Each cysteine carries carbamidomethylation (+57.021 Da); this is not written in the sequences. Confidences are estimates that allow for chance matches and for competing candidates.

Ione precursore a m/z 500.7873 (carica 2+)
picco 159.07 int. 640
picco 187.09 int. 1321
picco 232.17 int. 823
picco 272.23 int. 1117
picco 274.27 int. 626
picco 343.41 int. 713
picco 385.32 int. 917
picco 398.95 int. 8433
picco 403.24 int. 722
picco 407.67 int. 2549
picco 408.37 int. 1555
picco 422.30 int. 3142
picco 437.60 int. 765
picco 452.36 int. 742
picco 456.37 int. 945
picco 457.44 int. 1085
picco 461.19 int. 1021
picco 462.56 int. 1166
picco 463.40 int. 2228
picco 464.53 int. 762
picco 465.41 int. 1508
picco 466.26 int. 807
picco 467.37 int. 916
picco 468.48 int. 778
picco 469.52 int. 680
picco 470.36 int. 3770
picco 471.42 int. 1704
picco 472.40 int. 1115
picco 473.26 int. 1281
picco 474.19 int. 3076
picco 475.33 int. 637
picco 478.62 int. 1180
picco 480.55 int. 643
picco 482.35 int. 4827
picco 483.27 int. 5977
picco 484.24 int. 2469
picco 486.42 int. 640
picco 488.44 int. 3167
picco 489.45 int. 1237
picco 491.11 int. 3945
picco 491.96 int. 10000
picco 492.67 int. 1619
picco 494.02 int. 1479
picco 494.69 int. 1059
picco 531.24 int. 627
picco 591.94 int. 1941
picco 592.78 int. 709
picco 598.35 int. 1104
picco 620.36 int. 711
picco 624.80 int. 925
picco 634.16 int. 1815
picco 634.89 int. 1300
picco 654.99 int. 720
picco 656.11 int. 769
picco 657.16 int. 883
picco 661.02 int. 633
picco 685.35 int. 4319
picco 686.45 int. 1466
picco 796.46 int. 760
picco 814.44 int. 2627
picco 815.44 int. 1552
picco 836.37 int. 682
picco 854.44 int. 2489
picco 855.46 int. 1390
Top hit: GEESKPLLK
Estimated probability: 99%
Mods: none | Molecular formula: C44H77N11O15 | Precursor error: -0.0 ppm | Explained intensity: 31% | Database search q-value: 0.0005 | Observed mass: 999.560 Da
Peak annotations:
picco 159.07 int. 640 = a2
picco 187.09 int. 1321 = b2
picco 232.17 int. 823 = n/a
picco 272.23 int. 1117 = n/a
picco 274.27 int. 626 = n/a
picco 343.41 int. 713 = y6++
picco 385.32 int. 917 = n/a
picco 398.95 int. 8433 = n/a
picco 403.24 int. 722 = b4
picco 407.67 int. 2549 = n/a
picco 408.37 int. 1555 = n/a
picco 422.30 int. 3142 = n/a
picco 437.60 int. 765 = n/a
picco 452.36 int. 742 = y4-H2O
picco 456.37 int. 945 = n/a
picco 457.44 int. 1085 = n/a
picco 461.19 int. 1021 = n/a
picco 462.56 int. 1166 = n/a
picco 463.40 int. 2228 = n/a
picco 464.53 int. 762 = n/a
picco 465.41 int. 1508 = n/a
picco 466.26 int. 807 = n/a
picco 467.37 int. 916 = n/a
picco 468.48 int. 778 = n/a
picco 469.52 int. 680 = n/a
picco 470.36 int. 3770 = y4
picco 471.42 int. 1704 = n/a
picco 472.40 int. 1115 = n/a
picco 473.26 int. 1281 = n/a
picco 474.19 int. 3076 = n/a
picco 475.33 int. 637 = n/a
picco 478.62 int. 1180 = n/a
picco 480.55 int. 643 = n/a
picco 482.35 int. 4827 = n/a
picco 483.27 int. 5977 = n/a
picco 484.24 int. 2469 = n/a
picco 486.42 int. 640 = n/a
picco 488.44 int. 3167 = n/a
picco 489.45 int. 1237 = n/a
picco 491.11 int. 3945 = n/a
picco 491.96 int. 10000 = p-H2O++
picco 492.67 int. 1619 = n/a
picco 494.02 int. 1479 = n/a
picco 494.69 int. 1059 = n/a
picco 531.24 int. 627 = b5
picco 591.94 int. 1941 = n/a
picco 592.78 int. 709 = n/a
picco 598.35 int. 1104 = y5
picco 620.36 int. 711 = n/a
picco 624.80 int. 925 = n/a
picco 634.16 int. 1815 = n/a
picco 634.89 int. 1300 = n/a
picco 654.99 int. 720 = n/a
picco 656.11 int. 769 = n/a
picco 657.16 int. 883 = n/a
picco 661.02 int. 633 = n/a
picco 685.35 int. 4319 = y6
picco 686.45 int. 1466 = y6 M+1
picco 796.46 int. 760 = y7-H2O
picco 814.44 int. 2627 = y7
picco 815.44 int. 1552 = y7 M+1
picco 836.37 int. 682 = b8-H2O
picco 854.44 int. 2489 = b8
picco 855.46 int. 1390 = b8 M+1

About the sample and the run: Sample: Magallana gigas. Experimental condition: material: gill mitochondria; extract: phosphoprotein-enriched mitochondrial proteins. Protease used: trypsin. Expect fragment mass errors of up to 0.5 m/z.